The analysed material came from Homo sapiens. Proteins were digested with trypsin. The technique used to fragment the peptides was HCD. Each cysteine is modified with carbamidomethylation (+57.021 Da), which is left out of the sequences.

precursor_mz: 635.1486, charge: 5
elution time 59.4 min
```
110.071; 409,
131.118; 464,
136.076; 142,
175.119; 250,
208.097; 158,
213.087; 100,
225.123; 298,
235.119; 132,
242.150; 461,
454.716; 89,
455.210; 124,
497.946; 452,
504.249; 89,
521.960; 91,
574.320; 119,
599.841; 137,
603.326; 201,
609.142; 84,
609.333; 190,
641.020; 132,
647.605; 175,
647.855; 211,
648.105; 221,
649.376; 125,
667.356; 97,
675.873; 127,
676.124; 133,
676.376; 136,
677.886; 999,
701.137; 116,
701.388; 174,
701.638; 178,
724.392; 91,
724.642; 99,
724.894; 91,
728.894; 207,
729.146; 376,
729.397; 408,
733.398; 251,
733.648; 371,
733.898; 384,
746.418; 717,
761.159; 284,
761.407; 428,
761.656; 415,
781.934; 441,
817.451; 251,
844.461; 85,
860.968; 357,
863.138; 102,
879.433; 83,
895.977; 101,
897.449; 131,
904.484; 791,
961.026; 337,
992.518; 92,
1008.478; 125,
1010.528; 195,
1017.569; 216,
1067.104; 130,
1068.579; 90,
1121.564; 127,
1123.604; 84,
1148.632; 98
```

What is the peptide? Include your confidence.
- LQETLGPHYVLLSSAAHGVLYMSLFIRR, near certain

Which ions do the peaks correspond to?
y11++ = 677.886; y16++ = 904.484; y12++ = 746.418; b2 = 242.150; y12+++ = 497.946; y13++ = 781.934; b14-NH3++ = 761.407; imm. H = 110.071; y15++ = 860.968; y17++ = 961.026; b2-NH3 = 225.123; y14++ = 817.451; y1 = 175.119; y18++ = 1017.569; y16+++ = 603.326; imm. Y = 136.076; y9++ = 599.841; internal PH = 235.119; y17+++ = 641.020; y19++ = 1067.104; b10-NH3 = 1121.564; y10++ = 649.376; b4-NH3 = 455.210; y15+++ = 574.320; y23+++ = 863.138; y16-NH3++ = 895.977; y20++ = 1148.632

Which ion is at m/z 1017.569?
Peak at m/z 1017.569, assigned y18++: the last 18 residues (LLSSAAHGVLYMSLFIRR), charge 2+.

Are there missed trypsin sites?
1, after R27.